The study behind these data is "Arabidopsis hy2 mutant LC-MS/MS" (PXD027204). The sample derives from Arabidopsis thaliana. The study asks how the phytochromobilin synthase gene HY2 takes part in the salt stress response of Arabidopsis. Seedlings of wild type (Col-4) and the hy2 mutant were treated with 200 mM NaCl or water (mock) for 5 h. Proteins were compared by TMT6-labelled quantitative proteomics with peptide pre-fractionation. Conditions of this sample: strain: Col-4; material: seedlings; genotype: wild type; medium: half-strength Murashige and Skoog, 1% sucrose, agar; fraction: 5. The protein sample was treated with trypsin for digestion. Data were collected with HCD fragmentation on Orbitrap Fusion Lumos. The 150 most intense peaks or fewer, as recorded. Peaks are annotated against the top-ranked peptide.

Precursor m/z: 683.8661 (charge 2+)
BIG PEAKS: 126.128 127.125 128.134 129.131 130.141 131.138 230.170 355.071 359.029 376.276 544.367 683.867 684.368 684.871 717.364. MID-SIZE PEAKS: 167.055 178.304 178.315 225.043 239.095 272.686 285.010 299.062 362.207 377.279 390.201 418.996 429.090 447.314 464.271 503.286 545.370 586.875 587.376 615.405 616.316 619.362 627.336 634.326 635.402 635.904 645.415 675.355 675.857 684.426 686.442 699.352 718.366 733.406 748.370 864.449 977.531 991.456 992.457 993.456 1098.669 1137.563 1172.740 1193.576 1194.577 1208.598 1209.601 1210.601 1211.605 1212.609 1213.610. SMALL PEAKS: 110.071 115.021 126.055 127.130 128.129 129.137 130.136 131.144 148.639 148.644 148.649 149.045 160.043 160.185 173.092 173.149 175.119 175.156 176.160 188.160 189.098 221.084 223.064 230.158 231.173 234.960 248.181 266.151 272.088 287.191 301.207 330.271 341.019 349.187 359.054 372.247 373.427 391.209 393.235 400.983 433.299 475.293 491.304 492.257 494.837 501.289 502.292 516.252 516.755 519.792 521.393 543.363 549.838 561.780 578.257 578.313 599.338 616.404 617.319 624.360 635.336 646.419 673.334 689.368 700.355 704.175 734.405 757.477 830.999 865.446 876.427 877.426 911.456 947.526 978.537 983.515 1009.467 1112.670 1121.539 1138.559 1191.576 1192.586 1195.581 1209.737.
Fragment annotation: 683.87 parent 2+; 684.37 parent 2+ iso1; 131.14 tag reporter; 230.17 whole tag; 127.13 tag reporter; 129.13 tag reporter; 128.13 tag reporter; 126.13 tag reporter; 130.14 tag reporter; 376.28 y1; 684.87 parent 2+ iso2; 616.32 b3-H2O; 390.20 b1; 991.46 b6; 992.46 b6 iso1; 733.41 y4; 503.29 b2; 675.86 parent-NH3 2+ iso1; 864.45 y5; 634.33 b3; 977.53 y6; 362.21 a1; 675.36 parent-NH3 2+; 748.37 b4; 377.28 y1 iso1; 619.36 y3; 993.46 b6 iso2; 491.30 y2; 129.14 tag reporter; 978.54 y6 iso1; 475.29 a2; 127.13 tag reporter; 128.13 tag reporter; 734.41 y4 iso1; 865.45 y5 iso1; 231.17 whole tag iso1; 617.32 b3-H2O iso1; 130.14 tag reporter; 876.43 b5; 391.21 b1 iso1; 131.14 tag reporter
Sequence: [TMT6plex]-C[Carbamidomethyl]LMNQDK[TMT6plex], firm, 99%
Mods: a TMT 6/10/11-plex tag on the N-terminus, carbamidomethylation on C1 and a TMT 6/10/11-plex tag on K7 | Molecular formula: C51[13C]8H101N13[15N]2O17S2 | Calculated monoisotopic mass: 1365.7150 Da | Explained intensity: 53% | Bonds covered: 6 of 6 | Cleavage: one end was not made by the enzyme | Stretches of unproven order: none